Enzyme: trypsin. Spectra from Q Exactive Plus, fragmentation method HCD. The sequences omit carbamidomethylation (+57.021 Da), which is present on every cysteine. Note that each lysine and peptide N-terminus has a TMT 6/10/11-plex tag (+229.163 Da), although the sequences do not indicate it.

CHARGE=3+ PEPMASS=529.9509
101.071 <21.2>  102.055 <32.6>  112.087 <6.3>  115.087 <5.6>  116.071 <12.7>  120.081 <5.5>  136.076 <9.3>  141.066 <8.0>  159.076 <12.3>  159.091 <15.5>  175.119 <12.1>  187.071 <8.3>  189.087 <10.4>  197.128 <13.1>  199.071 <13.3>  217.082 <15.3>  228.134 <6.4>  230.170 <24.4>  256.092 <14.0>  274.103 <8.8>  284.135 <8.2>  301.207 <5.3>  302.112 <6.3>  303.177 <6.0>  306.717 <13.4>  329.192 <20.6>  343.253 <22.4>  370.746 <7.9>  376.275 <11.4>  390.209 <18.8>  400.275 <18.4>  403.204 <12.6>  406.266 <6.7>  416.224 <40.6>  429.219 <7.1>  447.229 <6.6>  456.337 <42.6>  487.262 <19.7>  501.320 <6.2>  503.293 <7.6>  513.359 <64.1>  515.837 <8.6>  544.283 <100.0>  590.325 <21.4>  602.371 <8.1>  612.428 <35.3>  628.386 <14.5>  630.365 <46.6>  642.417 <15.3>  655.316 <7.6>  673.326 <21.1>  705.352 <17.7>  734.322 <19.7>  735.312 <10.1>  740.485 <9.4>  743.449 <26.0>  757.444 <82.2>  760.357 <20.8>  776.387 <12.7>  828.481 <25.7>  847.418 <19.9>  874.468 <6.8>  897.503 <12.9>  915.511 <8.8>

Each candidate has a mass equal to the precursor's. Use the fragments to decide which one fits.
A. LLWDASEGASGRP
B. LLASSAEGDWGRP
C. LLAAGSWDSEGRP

The answer is LLWDASEGASGRP, option A. The number of matched b and y ions is 13 for A, 4 for B and 4 for C.

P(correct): 99%
Fragment assignments: 102.055 immonium E, 112.087 immonium R-NH3, 116.071 y1, 141.066 internal AS-H2O, 159.076 internal AS, 159.091 immonium W, 187.071 internal DA, 189.087 internal SE-CO, 199.071 internal SE-H2O, 217.082 internal SE, 230.170 whole tag, 256.092 internal DAS-H2O, 274.103 internal DAS, 302.112 internal WD, 329.192 y3, 343.253 b1, 416.224 y4, 456.337 b2, 487.262 y5, 544.283 y6, 642.417 b3, 655.316 y7-H2O, 673.326 y7, 757.444 b4, 760.357 y8, 828.481 b5, 897.503 b6-H2O, 915.511 b6